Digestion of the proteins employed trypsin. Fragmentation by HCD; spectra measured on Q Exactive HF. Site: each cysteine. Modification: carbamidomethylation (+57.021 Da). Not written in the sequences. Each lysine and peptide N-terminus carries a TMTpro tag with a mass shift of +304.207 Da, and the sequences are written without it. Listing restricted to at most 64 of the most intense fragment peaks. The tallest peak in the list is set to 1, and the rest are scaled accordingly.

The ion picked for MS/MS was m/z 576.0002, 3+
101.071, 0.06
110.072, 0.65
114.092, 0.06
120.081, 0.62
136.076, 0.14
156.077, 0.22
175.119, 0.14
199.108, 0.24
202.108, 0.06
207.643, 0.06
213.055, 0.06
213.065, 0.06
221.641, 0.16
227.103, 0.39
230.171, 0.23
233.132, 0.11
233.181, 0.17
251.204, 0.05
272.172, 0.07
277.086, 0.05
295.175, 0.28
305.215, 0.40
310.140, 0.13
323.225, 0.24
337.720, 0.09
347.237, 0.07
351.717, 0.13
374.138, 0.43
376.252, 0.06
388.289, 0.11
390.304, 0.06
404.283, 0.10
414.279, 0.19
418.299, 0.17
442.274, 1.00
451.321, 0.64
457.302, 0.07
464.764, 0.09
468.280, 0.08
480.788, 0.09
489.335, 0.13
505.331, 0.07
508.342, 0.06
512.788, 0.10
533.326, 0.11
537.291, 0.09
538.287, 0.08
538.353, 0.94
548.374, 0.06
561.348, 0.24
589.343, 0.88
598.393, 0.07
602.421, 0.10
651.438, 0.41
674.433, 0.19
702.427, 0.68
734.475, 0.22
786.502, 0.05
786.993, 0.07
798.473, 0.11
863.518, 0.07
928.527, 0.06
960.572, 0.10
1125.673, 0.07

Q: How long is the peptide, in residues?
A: It contains 9 residues.

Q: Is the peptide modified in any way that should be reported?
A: Yes, namely oxidation on M6.

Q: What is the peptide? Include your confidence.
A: HFLPEM[Oxidation]LSK
Confidence: very strong, 99%

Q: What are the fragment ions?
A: y1 (451.321), y2 (538.353), y3 (651.438), y4 (798.473), y6++ (512.788), b1 (442.274), b1++ (221.641), b2 (589.343), b2++ (295.175), b3 (702.427), b3++ (351.717), b5 (928.527), b5++ (464.764), b6++ (538.287), y4-CH4SO (734.475), y5-CH4SO (863.518), y6-CH4SO (960.572), y6-CH4SO++ (480.788), a1 (414.279), a2 (561.348), a3 (674.433), int(PE-CO) (199.108), int(PE) (227.103), int(EM[Oxidation]) (277.086), int(PEM[Oxidation]) (374.138), H immonium (110.072), F immonium (120.081), cleaved tag (305.215)